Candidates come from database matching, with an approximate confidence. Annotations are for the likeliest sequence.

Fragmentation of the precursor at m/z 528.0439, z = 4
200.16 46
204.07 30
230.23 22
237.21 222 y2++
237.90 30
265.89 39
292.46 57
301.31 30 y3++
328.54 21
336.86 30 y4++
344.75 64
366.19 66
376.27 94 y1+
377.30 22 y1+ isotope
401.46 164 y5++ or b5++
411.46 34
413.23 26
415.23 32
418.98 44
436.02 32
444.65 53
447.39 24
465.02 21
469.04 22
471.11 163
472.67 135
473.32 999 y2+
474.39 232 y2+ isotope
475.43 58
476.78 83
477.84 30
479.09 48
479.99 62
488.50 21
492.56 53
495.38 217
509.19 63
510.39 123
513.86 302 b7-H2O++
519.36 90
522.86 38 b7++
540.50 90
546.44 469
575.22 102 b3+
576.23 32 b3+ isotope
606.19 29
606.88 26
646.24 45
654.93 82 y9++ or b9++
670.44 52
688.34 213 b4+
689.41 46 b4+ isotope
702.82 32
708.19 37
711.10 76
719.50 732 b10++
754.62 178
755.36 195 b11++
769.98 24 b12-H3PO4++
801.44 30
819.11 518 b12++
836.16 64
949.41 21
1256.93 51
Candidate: [TMT6plex]-TMLLLSRS[Phospho]PEAQPK[TMT6plex]
Match confidence: 80%
Other candidates: [TMT6plex]-TMLLLS[Phospho]RSPEAQPK[TMT6plex], 15%
Too few site-determining ions to place the modification firmly.
From protein: Double-stranded RNA-specific adenosine deaminase (ADAR, P55265); Protein's organism: Homo sapiens

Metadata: Organism(s): Homo sapiens. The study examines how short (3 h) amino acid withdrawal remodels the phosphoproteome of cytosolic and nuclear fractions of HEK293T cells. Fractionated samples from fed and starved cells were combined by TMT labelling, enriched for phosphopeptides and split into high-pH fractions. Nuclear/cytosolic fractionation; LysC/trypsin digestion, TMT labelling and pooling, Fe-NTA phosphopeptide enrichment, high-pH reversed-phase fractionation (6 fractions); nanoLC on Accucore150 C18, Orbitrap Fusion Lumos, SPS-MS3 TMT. The sample: strain: HEK293T; material: cells; extract: phosphopeptide enrichment (Fe-NTA); fraction: 1. The protease here was trypsin. Instrument = Orbitrap Fusion Lumos; fragmentation = CID. Fragments were measured at unit resolution, so match them within 0.5 m/z.